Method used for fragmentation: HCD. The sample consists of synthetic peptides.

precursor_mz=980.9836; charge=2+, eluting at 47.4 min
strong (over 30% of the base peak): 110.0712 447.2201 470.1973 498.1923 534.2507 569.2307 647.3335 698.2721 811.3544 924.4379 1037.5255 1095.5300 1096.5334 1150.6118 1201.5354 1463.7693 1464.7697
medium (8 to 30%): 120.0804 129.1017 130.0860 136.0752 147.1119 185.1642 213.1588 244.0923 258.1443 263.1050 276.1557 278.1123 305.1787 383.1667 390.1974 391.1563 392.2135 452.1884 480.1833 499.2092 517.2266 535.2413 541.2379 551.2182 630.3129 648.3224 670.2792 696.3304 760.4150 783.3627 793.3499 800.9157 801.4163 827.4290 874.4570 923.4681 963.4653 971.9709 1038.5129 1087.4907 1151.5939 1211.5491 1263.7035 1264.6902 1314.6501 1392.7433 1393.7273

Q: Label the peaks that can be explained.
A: 147.1119: y1 | 276.1557: y2 | 390.1974: y3 | 447.2201: y4 | 534.2507: y5 | 647.3335: y6 | 760.4150: y7 | 874.4570: y8 | 1037.5255: y9 | 1150.6118: y10 | 1263.7035: y11 | 1392.7433: y12 | 1463.7693: y13 | 800.9157: y14^2+ | 923.4681: y17^2+ | 498.1923: b5 | 569.2307: b6 | 698.2721: b7 | 811.3544: b8 | 924.4379: b9 | 1087.4907: b10 | 1201.5354: b11 | 1314.6501: b12 | 129.1017: y1-18 | 130.0860: y1-17 | 258.1443: y2-18 | 517.2266: y5-17 | 630.3129: y6-17 | 480.1833: b5-18 | 551.2182: b6-18 | 793.3499: b8-18 | 535.2413: b10-18^2+ | 470.1973: a5 | 541.2379: a6 | 670.2792: a7 | 783.3627: a8 | 971.9709: prec-18^2+ | 244.0923: internal NE | 278.1123: internal YN | 383.1667: internal TGSH | 110.0712: imm(H) | 136.0752: imm(Y) | 1464.7697: y13 isotope

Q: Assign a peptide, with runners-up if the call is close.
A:
1. DTGSHAEIIYNIISGNEK (confidence 99%)

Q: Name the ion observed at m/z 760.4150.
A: m/z 760.4150 represents y7, namely the last 7 residues (IISGNEK), charge 1+.

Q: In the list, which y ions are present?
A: y1, y2, y3, y4, y5, y6, y7, y8, y9, y10, y11, y12, y13, y14 and y17.

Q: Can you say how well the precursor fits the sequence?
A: From the calculated m/z, 980.9842, an error of -0.6 ppm follows.